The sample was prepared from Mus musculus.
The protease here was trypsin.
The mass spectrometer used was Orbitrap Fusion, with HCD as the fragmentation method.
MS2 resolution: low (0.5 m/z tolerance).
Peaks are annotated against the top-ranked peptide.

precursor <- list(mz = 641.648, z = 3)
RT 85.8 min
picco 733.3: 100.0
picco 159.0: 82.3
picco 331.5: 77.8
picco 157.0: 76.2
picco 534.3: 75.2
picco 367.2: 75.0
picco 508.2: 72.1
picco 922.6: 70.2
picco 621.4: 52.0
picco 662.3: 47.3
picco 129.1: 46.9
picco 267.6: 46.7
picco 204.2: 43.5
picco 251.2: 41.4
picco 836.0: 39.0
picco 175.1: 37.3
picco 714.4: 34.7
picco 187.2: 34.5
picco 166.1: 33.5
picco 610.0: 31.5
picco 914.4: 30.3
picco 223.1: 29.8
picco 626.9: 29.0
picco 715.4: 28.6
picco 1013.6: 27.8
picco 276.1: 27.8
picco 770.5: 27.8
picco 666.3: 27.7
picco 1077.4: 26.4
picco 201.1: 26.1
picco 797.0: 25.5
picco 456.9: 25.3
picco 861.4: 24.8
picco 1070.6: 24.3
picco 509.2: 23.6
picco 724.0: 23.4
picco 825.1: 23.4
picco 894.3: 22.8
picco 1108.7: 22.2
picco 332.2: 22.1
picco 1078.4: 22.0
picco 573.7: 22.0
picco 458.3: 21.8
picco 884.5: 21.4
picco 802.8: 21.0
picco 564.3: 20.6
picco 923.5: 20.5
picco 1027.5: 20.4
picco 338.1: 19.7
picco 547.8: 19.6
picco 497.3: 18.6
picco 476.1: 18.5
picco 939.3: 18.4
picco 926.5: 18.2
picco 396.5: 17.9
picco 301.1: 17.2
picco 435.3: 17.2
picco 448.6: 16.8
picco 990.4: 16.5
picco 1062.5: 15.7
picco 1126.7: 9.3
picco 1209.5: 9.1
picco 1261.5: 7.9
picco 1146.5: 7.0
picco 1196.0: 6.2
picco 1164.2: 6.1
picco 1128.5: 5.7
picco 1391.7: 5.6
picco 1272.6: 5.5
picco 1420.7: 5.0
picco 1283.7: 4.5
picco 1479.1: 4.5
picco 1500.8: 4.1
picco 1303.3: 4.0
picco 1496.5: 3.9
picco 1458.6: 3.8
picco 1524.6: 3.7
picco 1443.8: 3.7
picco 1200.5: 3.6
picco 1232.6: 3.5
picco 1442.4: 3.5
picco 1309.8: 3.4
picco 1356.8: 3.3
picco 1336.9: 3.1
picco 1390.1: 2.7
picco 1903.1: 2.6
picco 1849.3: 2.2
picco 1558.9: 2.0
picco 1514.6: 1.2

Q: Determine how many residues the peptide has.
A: The peptide has 17 residues.

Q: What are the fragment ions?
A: 166.1 = y1 +F | 714.4 = y6 | 861.4 = y7 +F | 990.4 = y8 +E | 1077.4 = y9 +S | 1261.5 = y11 +AL | 251.2 = b2 +HI | 338.1 = b3 +S | 435.3 = b4 +P | 534.3 = b5 +V | 267.6 = b5^2 | 662.3 = b6 +Q | 331.5 = b6^2 | 733.3 = b7 +A | 367.2 = b7^2 | 1062.5 = b10 +LSE | 836.0 = b15^2 | 884.5 = y16-H2O^2 | 458.3 = b9-H2O^2 | 1391.7 = b13-NH3 | 223.1 = a2 | 1078.4 = y9 isotope

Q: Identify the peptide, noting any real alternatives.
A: HISPVQALSEFKAM[Oxidation]DSF
Conf.: very high, 99%

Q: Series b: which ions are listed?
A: b2, b3, b4, b5, b6, b7, b10 and b15.

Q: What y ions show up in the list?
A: y1, y6, y7, y8, y9 and y11.